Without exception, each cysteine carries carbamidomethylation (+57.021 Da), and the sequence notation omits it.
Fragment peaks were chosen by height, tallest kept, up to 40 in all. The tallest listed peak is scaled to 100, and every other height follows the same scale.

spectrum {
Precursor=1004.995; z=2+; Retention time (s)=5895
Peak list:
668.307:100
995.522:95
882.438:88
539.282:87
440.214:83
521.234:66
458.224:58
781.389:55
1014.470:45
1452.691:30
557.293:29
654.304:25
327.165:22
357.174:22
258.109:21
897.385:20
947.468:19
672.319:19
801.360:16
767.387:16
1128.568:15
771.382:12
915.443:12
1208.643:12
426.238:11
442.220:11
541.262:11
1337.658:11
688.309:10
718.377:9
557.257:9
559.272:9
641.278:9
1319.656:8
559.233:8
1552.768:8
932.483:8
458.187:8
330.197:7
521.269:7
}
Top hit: [+42.0106]-ASGVTVDENVLTIFNEMK, 99%
Mods: acetylation on the N-terminus; Calculated mass: 2007.9823 Da; Explained intensity: 81%; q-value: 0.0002; Observed mass: 2007.975 Da; Residues the ladder does not order: A1-G3, N9-V10, N15-K18
Fragment annotation: 258.11 is b3, 357.17 is b4, 440.21 is b5-H2O, 458.19 is int. VDEN, 458.22 is b5, 521.23 is y4, 539.28 is b6-H2O, 557.29 is b6, 654.30 is b7-H2O, 668.31 is y5, 672.32 is b7, 767.39 is y13-H2O++, 781.39 is y6, 801.36 is b8, 882.44 is y7, 897.39 is b9-H2O, 995.52 is y8, 1014.47 is b10, 1208.64 is y10, 1319.66 is y11-H2O, 1452.69 is y12

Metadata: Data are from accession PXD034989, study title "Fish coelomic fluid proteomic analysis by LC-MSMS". The study characterises the proteome of rainbow trout coelomic fluid and looks for proteins that explain why salmonid eggs stay viable after ovulation. Coelomic fluid from three salmonid species was compared with ovarian fluid from non-salmonid fishes. Rainbow trout coelomic fluid was also fractionated by gel filtration and anion exchange, and the fractions that preserved egg viability were analysed. Protease: trypsin. The mass spectrometer was timsTOF Pro.